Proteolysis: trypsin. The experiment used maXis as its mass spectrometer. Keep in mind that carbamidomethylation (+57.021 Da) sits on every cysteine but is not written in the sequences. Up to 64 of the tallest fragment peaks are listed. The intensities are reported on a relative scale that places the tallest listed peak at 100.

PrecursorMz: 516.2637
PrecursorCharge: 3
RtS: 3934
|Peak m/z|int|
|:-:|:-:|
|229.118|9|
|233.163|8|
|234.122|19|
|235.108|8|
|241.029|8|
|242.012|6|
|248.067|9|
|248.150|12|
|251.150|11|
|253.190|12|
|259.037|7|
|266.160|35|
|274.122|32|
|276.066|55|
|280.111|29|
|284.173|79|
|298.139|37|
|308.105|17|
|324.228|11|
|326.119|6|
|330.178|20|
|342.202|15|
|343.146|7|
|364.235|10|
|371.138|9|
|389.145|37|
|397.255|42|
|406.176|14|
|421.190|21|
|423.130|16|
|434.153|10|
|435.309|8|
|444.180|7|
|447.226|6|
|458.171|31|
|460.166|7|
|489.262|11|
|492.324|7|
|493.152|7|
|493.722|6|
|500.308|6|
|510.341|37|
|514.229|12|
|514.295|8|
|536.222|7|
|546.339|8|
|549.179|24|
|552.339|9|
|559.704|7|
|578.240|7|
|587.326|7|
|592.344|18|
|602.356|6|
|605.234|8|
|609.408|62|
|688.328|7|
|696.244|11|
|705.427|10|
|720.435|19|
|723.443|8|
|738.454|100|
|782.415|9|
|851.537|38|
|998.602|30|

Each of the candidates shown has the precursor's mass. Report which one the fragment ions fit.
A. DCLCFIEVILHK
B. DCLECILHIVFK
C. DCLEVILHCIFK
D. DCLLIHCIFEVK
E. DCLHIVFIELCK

DCLCFIEVILHK, labeled A. Compare the matched b and y ions: 11 for A, 2 for B, 2 for C, 2 for D and 2 for E.

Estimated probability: 99%
Identified fragments: y6 738.454, y2 284.173, y5 609.408, b2 276.066, y3 397.255, y7 851.537, y4 510.341, b3 389.145, y2-H2O 266.160, internal CL 274.122, y8 998.602, internal CF-CO 280.111, b4 549.179, internal LCF 421.190, y6-H2O 720.435, internal CF 308.105, internal IEV 342.202, internal LH 251.150, b5 696.244, internal CLC 434.153, internal ILH 364.235, a2 248.067, b3-H2O 371.138, internal EV 229.118